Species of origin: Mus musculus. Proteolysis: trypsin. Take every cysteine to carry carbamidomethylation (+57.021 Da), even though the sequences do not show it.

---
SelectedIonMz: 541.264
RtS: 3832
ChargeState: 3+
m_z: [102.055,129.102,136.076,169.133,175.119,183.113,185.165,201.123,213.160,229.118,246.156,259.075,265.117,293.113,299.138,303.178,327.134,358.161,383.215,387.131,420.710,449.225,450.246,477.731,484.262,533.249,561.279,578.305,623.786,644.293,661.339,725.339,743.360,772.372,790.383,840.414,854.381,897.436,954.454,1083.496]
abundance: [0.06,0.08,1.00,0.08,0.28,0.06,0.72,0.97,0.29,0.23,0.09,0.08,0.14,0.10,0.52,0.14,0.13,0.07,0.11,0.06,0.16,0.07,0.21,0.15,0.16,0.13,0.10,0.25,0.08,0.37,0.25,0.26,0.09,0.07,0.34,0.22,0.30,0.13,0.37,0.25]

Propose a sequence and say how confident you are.
LVYYEGGPVCTHAR - very high

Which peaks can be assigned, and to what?
imm E: 102.055
imm Y: 136.076
y1+: 175.119
a2+: 185.165
b2+: 213.160
y2+: 246.156
internal-YE-CO: 265.117
internal-YE: 293.113
internal-YY-CO: 299.138
internal-YY: 327.134
y3+: 383.215
y7++: 420.710
y8++: 449.225
y9++: 477.731
y4+: 484.262
y10-H2O++: 533.249
y11++: 623.786
y5+: 644.293
y6+: 743.360
y7+: 840.414
y8+: 897.436
y9+: 954.454
y10+: 1083.496
Probable co-eluting peptide: DLEM[+15.9949]QFQR (2+), giving b2+ 229.118, y2+ 303.178, b3+ 358.161, y3+ 450.246, y4+ 578.305, y5+ 725.339, y6+ 854.381